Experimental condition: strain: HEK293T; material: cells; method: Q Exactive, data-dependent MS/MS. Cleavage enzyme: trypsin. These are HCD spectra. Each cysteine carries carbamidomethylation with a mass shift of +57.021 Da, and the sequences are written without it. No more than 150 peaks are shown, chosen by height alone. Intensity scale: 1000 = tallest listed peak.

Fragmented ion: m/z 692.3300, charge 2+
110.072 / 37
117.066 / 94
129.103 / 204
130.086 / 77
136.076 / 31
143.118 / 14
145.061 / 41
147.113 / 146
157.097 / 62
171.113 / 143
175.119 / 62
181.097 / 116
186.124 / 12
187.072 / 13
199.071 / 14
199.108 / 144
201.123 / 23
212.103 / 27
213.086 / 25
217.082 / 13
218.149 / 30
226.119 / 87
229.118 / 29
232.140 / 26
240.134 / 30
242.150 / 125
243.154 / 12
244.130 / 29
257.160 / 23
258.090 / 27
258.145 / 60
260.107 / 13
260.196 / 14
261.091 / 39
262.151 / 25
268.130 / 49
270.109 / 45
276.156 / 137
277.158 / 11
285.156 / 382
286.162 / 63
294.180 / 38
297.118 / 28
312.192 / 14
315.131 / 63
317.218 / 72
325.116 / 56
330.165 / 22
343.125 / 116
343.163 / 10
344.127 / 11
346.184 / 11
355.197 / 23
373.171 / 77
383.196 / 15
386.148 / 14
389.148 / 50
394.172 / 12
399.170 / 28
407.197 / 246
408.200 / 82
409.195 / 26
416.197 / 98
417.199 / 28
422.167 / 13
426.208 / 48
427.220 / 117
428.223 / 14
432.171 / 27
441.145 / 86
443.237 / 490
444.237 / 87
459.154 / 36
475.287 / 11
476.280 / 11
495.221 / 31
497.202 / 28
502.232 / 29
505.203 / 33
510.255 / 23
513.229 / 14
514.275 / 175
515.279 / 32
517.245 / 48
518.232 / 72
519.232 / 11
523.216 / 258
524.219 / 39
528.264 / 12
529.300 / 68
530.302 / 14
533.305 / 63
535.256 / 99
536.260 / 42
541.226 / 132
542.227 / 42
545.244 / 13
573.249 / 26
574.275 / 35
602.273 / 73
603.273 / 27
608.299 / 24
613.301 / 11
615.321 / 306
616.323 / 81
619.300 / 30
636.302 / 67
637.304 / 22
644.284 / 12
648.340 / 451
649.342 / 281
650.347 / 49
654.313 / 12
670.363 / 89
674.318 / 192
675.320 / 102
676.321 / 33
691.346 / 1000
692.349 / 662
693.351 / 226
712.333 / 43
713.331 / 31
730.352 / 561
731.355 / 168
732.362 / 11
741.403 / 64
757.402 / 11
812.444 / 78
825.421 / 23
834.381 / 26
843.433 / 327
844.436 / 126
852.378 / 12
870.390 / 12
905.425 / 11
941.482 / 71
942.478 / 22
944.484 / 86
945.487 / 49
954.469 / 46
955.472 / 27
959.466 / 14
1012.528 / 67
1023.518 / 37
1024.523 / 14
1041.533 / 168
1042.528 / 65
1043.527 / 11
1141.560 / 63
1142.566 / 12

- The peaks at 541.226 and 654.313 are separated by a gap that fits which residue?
  The peaks are 113.087 apart, matching leucine or isoleucine (L/I) with residue mass 113.084.

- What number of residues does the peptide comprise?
  Number of residues: 14.

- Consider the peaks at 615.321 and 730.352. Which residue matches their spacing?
  For a gap of 115.031, the match is aspartate (D), with residue mass 115.027.

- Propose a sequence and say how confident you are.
  * [-17.0265]-QSGSPTLDTAPNGR (confidence 99%)

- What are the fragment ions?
  175.119 is y1+, 199.071 is b2+, 232.140 is y2+, 294.180 is internal PTL-H2O, 312.192 is internal PTL, 315.131 is a4+, 325.116 is b4-H2O+, 330.165 is internal TLD, 343.125 is b4+, 343.163 is internal GSPT, 344.127 is b4+ 13C, 346.184 is y3+, 422.167 is b5-H2O+, 426.208 is y4-NH3+, 427.220 is internal PTLD, 428.223 is internal PTLD 13C, 443.237 is y4+, 444.237 is y4+ 13C, 513.229 is a6+, 514.275 is y5+, 515.279 is y5+ 13C, 523.216 is b6-H2O+, 524.219 is b6-H2O+ 13C, 528.264 is internal PTLDT, 541.226 is b6+, 542.227 is b6+ 13C, 615.321 is y6+, 616.323 is y6+ 13C, 636.302 is b7-H2O+, 637.304 is b7-H2O+ 13C, 654.313 is b7+, 712.333 is y7-H2O+, 713.331 is y7-H2O+ 13C, 730.352 is y7+, 731.355 is y7+ 13C, 732.362 is y7+ 13C2, 825.421 is y8-H2O+, 843.433 is y8+, 844.436 is y8+ 13C, 852.378 is b9-H2O+, 870.390 is b9+, 944.484 is y9+, 945.487 is y9+ 13C, 1023.518 is y10-H2O+, 1024.523 is y10-H2O+ 13C, 1041.533 is y10+, 1042.528 is y10+ 13C, 1043.527 is y10+ 13C2
Looks chimeric with: RDCAVKPCQSDEVPDGIK/3 at m/z 692.00, with 147.113 is y1+, 260.196 is y2+, 317.218 is y3+, 529.300 is y5+, 602.273 is b5+, 959.466 is y9+